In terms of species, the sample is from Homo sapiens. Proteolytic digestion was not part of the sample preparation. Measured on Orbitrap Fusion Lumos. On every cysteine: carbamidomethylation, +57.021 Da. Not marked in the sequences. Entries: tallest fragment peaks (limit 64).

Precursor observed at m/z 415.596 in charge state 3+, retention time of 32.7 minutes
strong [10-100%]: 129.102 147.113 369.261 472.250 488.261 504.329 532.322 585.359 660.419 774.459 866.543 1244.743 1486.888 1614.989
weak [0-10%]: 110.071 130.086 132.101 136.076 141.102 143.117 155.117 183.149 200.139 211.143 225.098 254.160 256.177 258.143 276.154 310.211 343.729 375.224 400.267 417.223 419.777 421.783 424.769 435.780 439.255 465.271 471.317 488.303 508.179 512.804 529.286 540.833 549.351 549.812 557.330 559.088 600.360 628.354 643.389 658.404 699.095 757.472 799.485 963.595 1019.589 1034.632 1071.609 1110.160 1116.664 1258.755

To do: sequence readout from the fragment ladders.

The precursor at m/z 415.596, charge 3+, has a neutral mass of 1243.766 Da.

Reading the y ions from the C-terminus, with water plus a proton (19.018) as the start:
y1 147.113: +128.095 = K
y2 276.154: +129.041 = E
y3 375.224: +99.070 = V
y4 488.303: +113.079 = L/I
y5 585.359: +97.056 = P
What remains between the final y ion and the whole peptide (MH+)? 659.41 = a gap (residues unknown)

b ions in order from the N-terminus, measured from a proton (1.007):
b2 256.177: +255.170 = a mass that would fit R + V
b3 369.261: +113.084 = L/I
b4 532.322: +163.061 = Y
b5 660.419: +128.097 = K
b6 757.472: +97.053 = P

Sequence with mass gaps: <gap 255.170>LYKPLVEK. Each L may be isoleucine.

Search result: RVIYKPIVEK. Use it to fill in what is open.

The gap of 255.170 is RV, calculated 255.170.
The peptide's calculated mass is 1243.765 Da.

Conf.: near certain
Fragment matches: 129.102 is y1-H2O | 585.359 is y5 | 532.322 is b4 | 504.329 is a4 | 660.419 is b5 | 147.113 is y1 | 369.261 is b3 | 757.472 is b6 | 136.076 is Imm-Y | 130.086 is y1-NH3 | 375.224 is y3 | 276.154 is y2 | 258.143 is y2-H2O | 310.211 is int(PIV) | 435.780 is b7^2 | 439.255 is int(PIVE) | 256.177 is b2 | 488.303 is y4 | 540.833 is b9-H2O^2 | 643.389 is b5-NH3